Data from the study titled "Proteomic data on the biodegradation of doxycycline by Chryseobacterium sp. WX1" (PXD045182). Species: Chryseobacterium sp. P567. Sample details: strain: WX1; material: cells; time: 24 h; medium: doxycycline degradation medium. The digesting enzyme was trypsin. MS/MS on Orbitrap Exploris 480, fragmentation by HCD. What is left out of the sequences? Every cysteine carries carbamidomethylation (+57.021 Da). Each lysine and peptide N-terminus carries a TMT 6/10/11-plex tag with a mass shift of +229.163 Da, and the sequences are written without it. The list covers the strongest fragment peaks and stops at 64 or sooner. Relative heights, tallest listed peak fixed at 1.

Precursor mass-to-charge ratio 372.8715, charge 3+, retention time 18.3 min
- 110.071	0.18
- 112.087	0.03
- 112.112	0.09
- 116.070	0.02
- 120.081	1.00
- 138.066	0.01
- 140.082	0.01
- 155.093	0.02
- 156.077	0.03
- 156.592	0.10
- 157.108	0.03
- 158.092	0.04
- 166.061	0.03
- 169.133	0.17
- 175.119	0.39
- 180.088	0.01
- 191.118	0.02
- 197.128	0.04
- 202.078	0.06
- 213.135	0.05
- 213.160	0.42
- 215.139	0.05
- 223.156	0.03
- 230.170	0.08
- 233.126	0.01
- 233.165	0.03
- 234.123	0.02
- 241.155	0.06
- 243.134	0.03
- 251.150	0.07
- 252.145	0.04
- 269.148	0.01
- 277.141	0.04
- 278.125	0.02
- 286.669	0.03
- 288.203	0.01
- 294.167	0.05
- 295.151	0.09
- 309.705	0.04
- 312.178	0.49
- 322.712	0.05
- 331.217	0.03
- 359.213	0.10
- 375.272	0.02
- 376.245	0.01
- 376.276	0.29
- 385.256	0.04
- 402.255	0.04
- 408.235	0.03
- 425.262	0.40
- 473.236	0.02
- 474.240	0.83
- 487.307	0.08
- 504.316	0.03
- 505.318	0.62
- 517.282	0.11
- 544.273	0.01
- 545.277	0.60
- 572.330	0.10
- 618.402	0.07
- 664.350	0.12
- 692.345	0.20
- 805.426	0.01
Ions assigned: 175.119 [y1], 312.178 [y2], 156.592 [y2++], 425.262 [y3], 213.135 [y3++], 572.330 [y4], 286.669 [y4++], 359.213 [b1], 474.240 [b2], 545.277 [b3], 692.345 [b4], 805.426 [b5], 157.108 [y1-H2O], 158.092 [y1-NH3], 294.167 [y2-H2O], 295.151 [y2-NH3], 408.235 [y3-NH3], 331.217 [a1], 517.282 [a3], 664.350 [a4], 223.156 [internal-IH-CO], 251.150 [internal-IH], 110.071 [H immonium], 112.087 [R-NH3 immonium], 120.081 [F immonium], 230.170 [whole tag]
Proposed peptide: EDAFIHR (confident, 98%)
PTMs: only the fixed ones | Molecular formula: C47[13C]4H78N13[15N]O14 | Precursor error: +0.0 ppm | Explained intensity: 67% | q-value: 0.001 | Precursor neutral mass: 1115.593 Da | Order not shown by the fragments: none